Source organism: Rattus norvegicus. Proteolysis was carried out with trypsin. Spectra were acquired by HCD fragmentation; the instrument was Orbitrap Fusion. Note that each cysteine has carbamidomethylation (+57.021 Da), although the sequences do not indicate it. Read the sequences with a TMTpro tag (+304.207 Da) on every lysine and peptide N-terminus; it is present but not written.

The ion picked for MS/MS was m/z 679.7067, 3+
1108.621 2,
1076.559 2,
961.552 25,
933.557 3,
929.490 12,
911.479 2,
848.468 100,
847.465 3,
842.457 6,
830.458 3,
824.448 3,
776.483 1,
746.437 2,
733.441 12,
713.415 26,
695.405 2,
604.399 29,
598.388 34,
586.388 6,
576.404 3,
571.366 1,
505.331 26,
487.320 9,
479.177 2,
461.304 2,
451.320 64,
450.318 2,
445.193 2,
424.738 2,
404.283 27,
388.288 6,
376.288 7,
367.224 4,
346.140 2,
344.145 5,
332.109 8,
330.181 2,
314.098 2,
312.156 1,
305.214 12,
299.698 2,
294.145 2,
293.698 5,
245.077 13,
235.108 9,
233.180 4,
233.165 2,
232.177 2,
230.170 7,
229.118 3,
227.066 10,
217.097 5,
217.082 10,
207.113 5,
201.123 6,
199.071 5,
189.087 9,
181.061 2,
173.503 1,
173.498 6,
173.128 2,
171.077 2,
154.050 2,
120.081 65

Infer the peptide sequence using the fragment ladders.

The precursor, m/z 679.7067 with charge state 3+, has neutral mass 2036.098 Da.

y-ion ladder, read starting at the C-terminus, from H2O plus a proton (19.018):
y1 451.320: +432.302 = K(+304.21)
y2 598.388: +147.068 = F
y3 713.415: +115.027 = D
y4 842.457: +129.042 = E
y5 929.490: +87.033 = S
y6 1076.559: +147.069 = F
Mass difference, last y ion to MH+: 960.55 = a gap of unknown composition

The b series is read from the N-terminus and starts from a proton (1.007):
b1 404.283: +403.276 = V with the terminal +304.21
b2 505.331: +101.048 = T
b3 604.399: +99.068 = V
b4 733.441: +129.042 = E
b5 848.468: +115.027 = D
b6 961.552: +113.084 = L/I
b7 1108.621: +147.069 = F

The matching sequence is VTVEDLFSEDFK, which has a calculated mass of 2036.096 Da. Note that the steps do not separate L from I.

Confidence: secure, 99%
Peaks accounted for: b5 at 848.468, immonium F at 120.081, y1 at 451.320, y2 at 598.388, b3 at 604.399, b1 at 404.283, b2 at 505.331, y3 at 713.415, b6 at 961.552, internal-ED at 245.077, b4 at 733.441, whole tag at 305.214, y5 at 929.490, internal-SE at 217.082, internal-ED-H2O at 227.066, internal-FS at 235.108, internal-SE-CO at 189.087, b2-H2O at 487.320, internal-SED at 332.109, a1 at 376.288, internal-TV at 201.123, y4 at 842.457, b3-H2O at 586.388, internal-FS-CO at 207.113, internal-SE-H2O at 199.071, internal-VED at 344.145, internal-FS-H2O at 217.097, a6 at 933.557, b5-H2O at 830.458, a3 at 576.404, internal-VE at 229.118, y4-H2O at 824.448, internal-SED-H2O at 314.098, y5-H2O at 911.479, b7 at 1108.621, internal-TVED at 445.193, internal-FSED at 479.177, y2^2+ at 299.698, y3-H2O at 695.405, y6 at 1076.559, internal-TV-CO at 173.128